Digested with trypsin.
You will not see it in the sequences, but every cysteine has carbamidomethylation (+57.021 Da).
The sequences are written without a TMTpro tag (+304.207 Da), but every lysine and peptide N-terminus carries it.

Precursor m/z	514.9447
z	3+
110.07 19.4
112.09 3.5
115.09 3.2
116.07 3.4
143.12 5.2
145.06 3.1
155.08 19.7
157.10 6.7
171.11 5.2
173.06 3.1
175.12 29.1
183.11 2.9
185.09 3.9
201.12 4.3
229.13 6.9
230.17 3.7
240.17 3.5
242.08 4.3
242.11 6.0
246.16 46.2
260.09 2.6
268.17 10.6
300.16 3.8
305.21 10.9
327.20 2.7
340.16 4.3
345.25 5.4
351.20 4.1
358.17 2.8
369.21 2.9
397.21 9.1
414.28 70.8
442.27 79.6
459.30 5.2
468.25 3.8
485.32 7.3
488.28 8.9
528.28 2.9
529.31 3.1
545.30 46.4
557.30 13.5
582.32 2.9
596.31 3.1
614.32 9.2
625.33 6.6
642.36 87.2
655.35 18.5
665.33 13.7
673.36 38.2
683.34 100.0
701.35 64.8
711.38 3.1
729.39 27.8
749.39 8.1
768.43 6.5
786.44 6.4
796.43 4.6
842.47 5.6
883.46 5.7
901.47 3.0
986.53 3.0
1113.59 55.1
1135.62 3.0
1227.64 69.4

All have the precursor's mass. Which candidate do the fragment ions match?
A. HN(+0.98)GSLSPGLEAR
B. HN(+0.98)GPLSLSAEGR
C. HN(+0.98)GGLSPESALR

A (HN(+0.98)GSLSPGLEAR).

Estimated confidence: 99%
Labelled peaks:
  683.34 b4-H2O
  642.36 y6
  442.27 b1
  414.28 a1
  701.35 b4
  545.30 y5
  246.16 y2
  673.36 a4
  175.12 y1
  729.39 y7
  155.08 PG internal
  110.07 imm H
  557.30 b2
  305.21 cleaved tag
  268.17 PGL internal
  614.32 b3
  397.21 PGLE internal
  488.28 y4
  229.13 y2-NH3
  157.10 SP-CO internal
  625.33 y6-NH3
  242.11 SPG internal
  883.46 b6-H2O
  842.47 y8
  171.11 GL internal
  143.12 GL-CO internal
  796.43 b5-H2O
  201.12 SL internal
  242.08 N(+0.98)GS-H2O internal
  185.09 SP internal
  300.16 GLE internal
  468.25 PGLEA internal
  112.09 imm R-NH3
  173.06 N(+0.98)G internal
  529.31 a2
  596.31 b3-H2O
  711.38 y7-H2O
  145.06 GS internal
  986.53 y10
  901.47 b6
  528.28 b8++
  183.11 SL-H2O internal
  358.17 y3-NH3
  260.09 N(+0.98)GS internal